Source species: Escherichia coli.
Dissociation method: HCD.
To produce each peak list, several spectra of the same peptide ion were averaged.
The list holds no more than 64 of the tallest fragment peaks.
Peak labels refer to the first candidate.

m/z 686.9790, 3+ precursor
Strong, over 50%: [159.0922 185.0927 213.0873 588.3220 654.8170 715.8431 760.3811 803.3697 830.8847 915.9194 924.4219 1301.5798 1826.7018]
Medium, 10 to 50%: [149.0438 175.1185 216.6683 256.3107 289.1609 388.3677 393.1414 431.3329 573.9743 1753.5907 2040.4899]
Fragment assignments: 159.0922: imm. W; 175.1185: y(1); 185.0927: a(2); 213.0873: b(2); 289.1609: y(3); 588.3220: y(6); 830.8847: y(18) 2+; 1301.5798: y(14)
Leading candidate: DPWGSSKPGGNSEGN(+0.98)GNKGGR
Reliability: 90%
Intensity explained: 43%; From protein: Modulator of FtsH protease HflK (hflK, P0ABC7); Residues: 14-34